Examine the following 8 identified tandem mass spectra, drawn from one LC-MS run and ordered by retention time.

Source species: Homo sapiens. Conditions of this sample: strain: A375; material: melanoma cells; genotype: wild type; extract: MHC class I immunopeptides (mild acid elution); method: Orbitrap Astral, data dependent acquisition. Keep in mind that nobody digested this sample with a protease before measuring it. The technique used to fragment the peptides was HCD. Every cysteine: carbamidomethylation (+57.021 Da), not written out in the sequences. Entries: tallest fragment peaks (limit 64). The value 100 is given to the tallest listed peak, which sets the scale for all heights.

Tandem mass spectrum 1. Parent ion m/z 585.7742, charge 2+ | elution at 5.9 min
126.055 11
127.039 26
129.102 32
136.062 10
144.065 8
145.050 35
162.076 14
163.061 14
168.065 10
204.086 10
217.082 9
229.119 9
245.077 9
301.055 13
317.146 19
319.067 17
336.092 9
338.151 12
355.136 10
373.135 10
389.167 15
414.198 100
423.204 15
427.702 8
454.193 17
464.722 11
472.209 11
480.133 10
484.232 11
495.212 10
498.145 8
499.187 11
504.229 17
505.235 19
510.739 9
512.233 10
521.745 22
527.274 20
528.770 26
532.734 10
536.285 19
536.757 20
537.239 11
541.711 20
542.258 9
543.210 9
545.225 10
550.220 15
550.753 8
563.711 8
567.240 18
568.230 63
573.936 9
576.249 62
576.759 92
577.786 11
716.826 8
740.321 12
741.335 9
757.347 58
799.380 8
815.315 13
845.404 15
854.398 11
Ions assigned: 317.15 [y(3)] | 414.20 [y(4)] | 542.26 [y(5)] | 245.08 [b(2)] | 373.14 [b(3)] | 757.35 [b(6)] | 854.40 [b(7)] | 427.70 [b(7)^2+] | 740.32 [b(6)-NH3] | 217.08 [a(2)]
Best hit: DEQKQQPPNS
How sure: secure
PTMs: none; Molecular formula: C47H75N15O20; Theoretical neutral mass: 1169.5313 Da; Explained intensity: 21%; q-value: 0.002; Protein match: Ubiquinone biosynthesis protein COQ9, mitochondrial (COQ9, O75208); Neutral mass: 1169.534 Da; Residues whose order the peaks leave open: D1-E2, K4-Q5, P8-S10

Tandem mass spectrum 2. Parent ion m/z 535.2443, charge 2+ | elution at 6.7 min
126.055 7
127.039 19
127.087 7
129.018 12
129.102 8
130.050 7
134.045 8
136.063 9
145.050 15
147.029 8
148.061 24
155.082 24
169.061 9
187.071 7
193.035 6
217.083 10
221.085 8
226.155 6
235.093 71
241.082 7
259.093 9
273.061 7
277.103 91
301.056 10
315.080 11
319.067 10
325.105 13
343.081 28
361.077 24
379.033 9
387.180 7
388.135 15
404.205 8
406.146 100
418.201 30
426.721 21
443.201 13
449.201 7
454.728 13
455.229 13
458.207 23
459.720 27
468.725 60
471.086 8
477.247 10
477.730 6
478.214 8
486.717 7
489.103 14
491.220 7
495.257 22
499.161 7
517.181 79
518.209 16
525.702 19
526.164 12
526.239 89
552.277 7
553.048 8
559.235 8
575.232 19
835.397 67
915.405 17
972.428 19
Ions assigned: 134.05 [y(1)] | 235.09 [y(2)] | 518.21 [y(5)] | 575.23 [y(6)] | 915.41 [y(9)] | 458.21 [y(9)^2+] | 972.43 [y(10)] | 486.72 [y(10)^2+] | 155.08 [b(2)] | 495.26 [b(5)] | 552.28 [b(6)] | 835.40 [b(9)] | 418.20 [b(9)^2+] | 468.73 [b(10)^2+] | 217.08 [y(2)-H2O] | 449.20 [y(9)-H2O^2+] | 477.25 [b(5)-H2O] | 459.72 [b(10)-H2O^2+] | 127.09 [a(2)] | 526.24 [p-H2O^2+] | 169.06 [int(GE-H2O)] | 187.07 [int(GE)] | 226.16 [int(PK)]
Best hit: PGPKDGPGETD
How sure: secure
PTMs: none; Molecular formula: C44H68N12O19; Theoretical neutral mass: 1068.4724 Da; Explained intensity: 44%; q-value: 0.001; Protein match: Glutaminase kidney isoform, mitochondrial (GLS, O94925); Neutral mass: 1068.474 Da; Residues whose order the peaks leave open: P3-D5, P7-E9

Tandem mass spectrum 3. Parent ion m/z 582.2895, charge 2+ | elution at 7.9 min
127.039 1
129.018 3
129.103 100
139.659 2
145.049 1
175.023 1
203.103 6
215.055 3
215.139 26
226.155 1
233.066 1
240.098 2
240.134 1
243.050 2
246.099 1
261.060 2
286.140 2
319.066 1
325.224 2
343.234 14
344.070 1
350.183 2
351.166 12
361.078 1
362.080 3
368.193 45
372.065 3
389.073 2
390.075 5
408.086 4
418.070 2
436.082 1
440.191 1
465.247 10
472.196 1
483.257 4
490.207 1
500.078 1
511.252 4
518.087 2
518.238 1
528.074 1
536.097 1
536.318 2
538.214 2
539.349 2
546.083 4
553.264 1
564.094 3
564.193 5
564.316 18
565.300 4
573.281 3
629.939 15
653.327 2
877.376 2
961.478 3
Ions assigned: 203.10 [y(2)] | 511.25 [y(5)] | 226.16 [b(2)] | 653.33 [b(6)] | 961.48 [b(9)] | 573.28 [p-H2O^2+]
Best hit: PKESPNPPNPS
How sure: probable
PTMs: none; Molecular formula: C50H78N14O18; Theoretical neutral mass: 1162.5619 Da; Explained intensity: 6%; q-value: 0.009; Protein match: Large ribosomal subunit protein mL66 (MRPS18A, Q9NVS2); Neutral mass: 1162.564 Da; Residues whose order the peaks leave open: P1-K2, E3-N6, P7-N9, P10-S11

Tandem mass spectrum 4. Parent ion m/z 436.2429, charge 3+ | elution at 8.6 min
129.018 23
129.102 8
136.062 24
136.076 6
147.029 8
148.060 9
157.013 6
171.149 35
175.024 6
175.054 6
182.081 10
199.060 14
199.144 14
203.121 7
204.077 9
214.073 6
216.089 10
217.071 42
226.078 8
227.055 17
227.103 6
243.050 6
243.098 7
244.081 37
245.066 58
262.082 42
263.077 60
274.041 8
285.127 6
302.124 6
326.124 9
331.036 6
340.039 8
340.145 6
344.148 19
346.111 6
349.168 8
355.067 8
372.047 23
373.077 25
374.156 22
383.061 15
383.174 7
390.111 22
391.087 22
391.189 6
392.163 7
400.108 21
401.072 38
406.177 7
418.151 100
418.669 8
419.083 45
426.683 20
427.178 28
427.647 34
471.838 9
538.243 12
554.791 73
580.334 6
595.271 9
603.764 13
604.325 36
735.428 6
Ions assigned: 148.06 [y(1)] | 374.16 [y(3)] | 554.79 [y(9)^2+] | 604.33 [y(10)^2+] | 199.14 [b(2)] | 580.33 [b(10)^2+] | 171.15 [a(2)]
Best hit: VVVDRKHVPEE
How sure: probable
PTMs: none; Molecular formula: C57H95N17O18; Theoretical neutral mass: 1305.7041 Da; Explained intensity: 16%; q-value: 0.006; Protein match: Bleomycin hydrolase (BLMH, Q13867); Neutral mass: 1305.707 Da; Residues whose order the peaks leave open: V3-V8, P9-E10

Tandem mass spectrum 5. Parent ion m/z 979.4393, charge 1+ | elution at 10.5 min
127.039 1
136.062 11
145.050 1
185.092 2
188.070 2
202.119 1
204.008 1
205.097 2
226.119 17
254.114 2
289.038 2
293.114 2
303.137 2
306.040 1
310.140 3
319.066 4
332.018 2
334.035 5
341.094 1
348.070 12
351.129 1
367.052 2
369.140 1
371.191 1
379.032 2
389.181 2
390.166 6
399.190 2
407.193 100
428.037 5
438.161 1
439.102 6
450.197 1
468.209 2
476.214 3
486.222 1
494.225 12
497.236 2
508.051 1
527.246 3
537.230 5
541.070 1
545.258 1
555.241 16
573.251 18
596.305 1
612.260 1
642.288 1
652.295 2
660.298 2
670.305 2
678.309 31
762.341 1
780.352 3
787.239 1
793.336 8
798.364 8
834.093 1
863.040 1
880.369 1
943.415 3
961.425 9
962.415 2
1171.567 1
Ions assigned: 310.14 [y(2)] | 407.19 [y(3)] | 494.23 [y(4)] | 678.31 [y(6)] | 793.34 [y(7)] | 880.37 [y(8)] | 399.19 [b(4)] | 486.22 [b(5)] | 573.25 [b(6)] | 670.31 [b(7)] | 798.36 [b(8)] | 389.18 [y(3)-H2O] | 476.21 [y(4)-H2O] | 660.30 [y(6)-H2O] | 468.21 [b(5)-H2O] | 555.24 [b(6)-H2O] | 652.30 [b(7)-H2O] | 780.35 [b(8)-H2O] | 371.19 [a(4)] | 545.26 [a(6)] | 961.43 [p-H2O] | 962.42 [p-NH3] | 185.09 [int(PS)] | 226.12 [int(PQ)] | 497.24 [int(PSSPQ)]
Best hit: VSDPSSPQY
How sure: secure
PTMs: none; Molecular formula: C42H62N10O17; Theoretical neutral mass: 978.4294 Da; Explained intensity: 71%; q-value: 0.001; Protein match: Tripeptidyl-peptidase 1 (TPP1, O14773); Neutral mass: 978.432 Da; Residues whose order the peaks leave open: none

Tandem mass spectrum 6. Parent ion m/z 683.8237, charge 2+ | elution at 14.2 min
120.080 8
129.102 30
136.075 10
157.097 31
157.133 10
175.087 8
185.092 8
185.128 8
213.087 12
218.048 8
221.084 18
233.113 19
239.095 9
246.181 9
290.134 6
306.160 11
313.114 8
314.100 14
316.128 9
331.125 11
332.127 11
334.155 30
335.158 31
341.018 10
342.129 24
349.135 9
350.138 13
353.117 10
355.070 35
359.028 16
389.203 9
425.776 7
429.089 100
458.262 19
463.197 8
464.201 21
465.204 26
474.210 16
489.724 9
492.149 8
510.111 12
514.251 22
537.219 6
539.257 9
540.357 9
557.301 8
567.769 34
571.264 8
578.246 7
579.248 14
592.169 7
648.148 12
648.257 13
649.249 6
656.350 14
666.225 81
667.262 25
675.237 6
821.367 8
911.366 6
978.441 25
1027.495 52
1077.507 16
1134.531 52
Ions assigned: 233.11 [y(2)] | 290.13 [y(3)] | 389.20 [y(4)] | 185.13 [b(2)] | 978.44 [b(8)] | 489.72 [b(8)^2+] | 1077.51 [b(9)] | 539.26 [b(9)^2+] | 1134.53 [b(10)] | 567.77 [b(10)^2+] | 157.13 [a(2)] | 136.08 [Imm-Y]
Best hit: ALEKDYEEVGVD
How sure: probable
PTMs: none; Molecular formula: C59H91N13O24; Theoretical neutral mass: 1365.6300 Da; Explained intensity: 19%; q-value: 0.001; Neutral mass: 1365.633 Da; Residues whose order the peaks leave open: A1-L2, E3-E8, V11-D12
Likely co-fragmented peptide: DPEPEDEVPDVK, charge 2, m/z 684.81; its peaks: 213.09 [b(2)] | 246.18 [y(2)] | 342.13 [b(3)] | 458.26 [y(4)] | 911.37 [b(8)] | 1027.50 [y(9)]

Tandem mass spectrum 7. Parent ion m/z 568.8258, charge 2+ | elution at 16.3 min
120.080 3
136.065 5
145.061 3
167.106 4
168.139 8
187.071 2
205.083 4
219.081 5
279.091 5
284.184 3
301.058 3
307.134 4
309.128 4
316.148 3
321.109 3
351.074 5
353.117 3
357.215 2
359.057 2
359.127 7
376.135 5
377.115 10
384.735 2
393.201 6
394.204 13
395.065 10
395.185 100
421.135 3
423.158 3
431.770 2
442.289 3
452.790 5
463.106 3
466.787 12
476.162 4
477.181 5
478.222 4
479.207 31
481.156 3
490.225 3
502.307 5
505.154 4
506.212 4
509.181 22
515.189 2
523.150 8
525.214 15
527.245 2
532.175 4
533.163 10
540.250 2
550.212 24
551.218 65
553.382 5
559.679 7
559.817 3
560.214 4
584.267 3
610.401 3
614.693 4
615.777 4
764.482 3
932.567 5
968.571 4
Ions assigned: 205.08 [y(2)] | 527.25 [y(6)] | 584.27 [y(7)] | 553.38 [b(5)] | 610.40 [b(6)] | 764.48 [b(8)] | 932.57 [b(10)] | 466.79 [b(10)^2+] | 502.31 [b(11)^2+] | 187.07 [y(2)-H2O] | 559.82 [p-H2O^2+]
Best hit: VARLLGPGPAAD
How sure: probable
PTMs: none; Molecular formula: C50H85N15O15; Theoretical neutral mass: 1135.6350 Da; Explained intensity: 9%; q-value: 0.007; Protein match: Alpha-N-acetylglucosaminidase (NAGLU, P54802); Neutral mass: 1135.637 Da; Residues whose order the peaks leave open: V1-L5, P7-G8, P9-A10

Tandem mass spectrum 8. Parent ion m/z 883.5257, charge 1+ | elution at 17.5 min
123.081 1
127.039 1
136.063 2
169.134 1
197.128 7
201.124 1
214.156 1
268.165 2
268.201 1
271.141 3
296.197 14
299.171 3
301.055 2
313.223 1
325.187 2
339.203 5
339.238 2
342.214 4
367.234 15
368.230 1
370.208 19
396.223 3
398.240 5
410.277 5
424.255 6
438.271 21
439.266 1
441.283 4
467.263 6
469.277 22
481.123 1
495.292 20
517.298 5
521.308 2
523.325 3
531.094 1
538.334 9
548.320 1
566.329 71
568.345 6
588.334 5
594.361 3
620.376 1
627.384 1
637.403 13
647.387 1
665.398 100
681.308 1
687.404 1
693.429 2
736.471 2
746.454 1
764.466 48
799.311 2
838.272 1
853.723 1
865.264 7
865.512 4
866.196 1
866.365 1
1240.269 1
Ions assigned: 517.30 [y(6)] | 588.33 [y(7)] | 687.40 [y(8)] | 197.13 [b(2)] | 296.20 [b(3)] | 367.23 [b(4)] | 438.27 [b(5)] | 495.29 [b(6)] | 566.33 [b(7)] | 665.40 [b(8)] | 764.47 [b(9)] | 201.12 [y(2)-H2O] | 548.32 [b(7)-H2O] | 647.39 [b(8)-H2O] | 746.45 [b(9)-H2O] | 169.13 [a(2)] | 268.20 [a(3)] | 339.24 [a(4)] | 410.28 [a(5)] | 538.33 [a(7)] | 637.40 [a(8)] | 736.47 [a(9)] | 865.51 [p-H2O] | 271.14 [int(AAGA)] | 299.17 [int(VAAG)]
Best hit: PVVAAGAVVT
How sure: secure
PTMs: none; Molecular formula: C40H70N10O12; Theoretical neutral mass: 882.5175 Da; Explained intensity: 74%; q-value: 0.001; Protein match: Sialidase-1 (NEU1, Q99519); Neutral mass: 882.518 Da; Residues whose order the peaks leave open: P1-V2